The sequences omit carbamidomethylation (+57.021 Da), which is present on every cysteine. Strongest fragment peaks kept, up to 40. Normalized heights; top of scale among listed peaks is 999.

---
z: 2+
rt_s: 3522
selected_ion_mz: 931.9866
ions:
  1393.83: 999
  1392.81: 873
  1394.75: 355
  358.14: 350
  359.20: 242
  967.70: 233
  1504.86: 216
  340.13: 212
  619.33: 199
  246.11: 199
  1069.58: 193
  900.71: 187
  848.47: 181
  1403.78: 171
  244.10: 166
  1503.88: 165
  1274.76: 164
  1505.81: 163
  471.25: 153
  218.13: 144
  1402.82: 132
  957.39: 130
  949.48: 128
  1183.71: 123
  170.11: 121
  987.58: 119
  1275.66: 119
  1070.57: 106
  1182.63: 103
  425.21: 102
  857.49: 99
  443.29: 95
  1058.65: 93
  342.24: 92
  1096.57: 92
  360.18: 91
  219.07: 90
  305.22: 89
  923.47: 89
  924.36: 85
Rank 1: ENNIPLIFDEVVTGFR
Probability: 0.90
Calculated monoisotopic mass: 1861.9574 Da | Mass error: +0.7 ppm | Share of listed intensity explained: 33% | Organism: Nitrosopumilus maritimus
Identified fragments: 1069.58 (y(9)); 1182.63 (y(10)); 1392.81 (y(12)); 1505.81 (y(13)); 244.10 (b(2)); 358.14 (b(3)); 471.25 (b(4)); 305.22 (y(2)-NH3); 340.13 (b(3)-H2O); 443.29 (a(4)); 1070.57 (y(9) 13C)

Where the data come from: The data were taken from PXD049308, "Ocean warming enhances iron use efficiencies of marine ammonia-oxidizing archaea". Sample origin: Nitrosopumilus maritimus SCM1. Experimental condition: strain: SCM1; material: whole cells; medium: trace metal clean medium with 1 mM ammonia. Proteins were digested with trypsin. The instrument was Orbitrap Fusion. Fragment tolerance: 0.5 m/z.